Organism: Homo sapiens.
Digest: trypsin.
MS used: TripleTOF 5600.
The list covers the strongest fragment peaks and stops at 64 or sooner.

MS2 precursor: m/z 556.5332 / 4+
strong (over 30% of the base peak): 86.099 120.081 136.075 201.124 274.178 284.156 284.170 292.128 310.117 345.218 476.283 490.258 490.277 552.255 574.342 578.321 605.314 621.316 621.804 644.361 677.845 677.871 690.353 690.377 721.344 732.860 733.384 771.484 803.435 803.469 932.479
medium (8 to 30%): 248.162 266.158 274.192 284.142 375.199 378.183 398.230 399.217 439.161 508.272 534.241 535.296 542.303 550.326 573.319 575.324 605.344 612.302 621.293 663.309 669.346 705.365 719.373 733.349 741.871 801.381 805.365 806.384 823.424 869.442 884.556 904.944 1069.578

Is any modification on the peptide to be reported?
No modifications to list.

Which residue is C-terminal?
Arginine, written R.

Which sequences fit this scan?
ISTLYYQLGDHELSLSEVR
Reliability: confident, 99%

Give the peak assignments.
imm. L/I	86.099
imm. Y	136.075
b(2)	201.124
a(3)	274.178
y(2)	274.192
b(3)-H2O	284.156
GDH internal	310.117
GDHE internal	439.161
y(4)	490.258
a(5)	550.326
b(5)	578.321
y(11)-H2O++	612.302
y(11)++	621.316
y(12)-NH3++	669.346
y(12)++	677.845
y(6)	690.377
y(13)++	741.871
y(7)	803.469
y(14)++	823.424
b(7)	869.442
y(15)++	904.944
y(9)	1069.578

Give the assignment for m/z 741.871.
The ion observed at m/z 741.871 is y(13)++. It represents the last 13 residues (QLGDHELSLSEVR), charge 2+.

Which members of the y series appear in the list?
y2, y4, y6, y7, y9, y11, y12, y13, y14 and y15.